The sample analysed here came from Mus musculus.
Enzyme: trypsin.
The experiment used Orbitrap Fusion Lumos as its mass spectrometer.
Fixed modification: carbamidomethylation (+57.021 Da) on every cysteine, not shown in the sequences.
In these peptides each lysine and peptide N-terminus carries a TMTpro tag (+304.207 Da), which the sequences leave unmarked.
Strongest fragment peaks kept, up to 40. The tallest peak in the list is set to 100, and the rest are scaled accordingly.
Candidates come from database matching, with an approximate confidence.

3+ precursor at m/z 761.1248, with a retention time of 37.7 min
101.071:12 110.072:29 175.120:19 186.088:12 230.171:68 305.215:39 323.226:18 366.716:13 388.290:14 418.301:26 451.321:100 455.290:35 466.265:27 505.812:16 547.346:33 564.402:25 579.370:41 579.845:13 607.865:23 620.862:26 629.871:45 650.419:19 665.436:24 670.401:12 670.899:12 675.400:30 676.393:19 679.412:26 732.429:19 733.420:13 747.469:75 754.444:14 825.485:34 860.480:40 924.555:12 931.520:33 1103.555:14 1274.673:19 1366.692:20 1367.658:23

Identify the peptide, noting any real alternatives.
KGDTFTVVCTIK - 99%

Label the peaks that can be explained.
305.22 is tag ion | 451.32 is y1 | 455.29 is b3²⁺ | 505.81 is b4²⁺ | 564.40 is y2 | 620.86 is b6-H2O²⁺ | 629.87 is b6²⁺ | 670.40 is b7-H2O²⁺ | 670.90 is b7-H2O²⁺ isotope | 825.49 is y4 | 924.56 is y5
Probably co-isolated: LEQGQAIDDLM[+15.9949]PAQK (3+, m/z 761.09): 547.35 is b2 | 650.42 is y3 | 675.40 is b3 | 732.43 is b4 | 747.47 is y4 | 860.48 is b5 | 931.52 is b6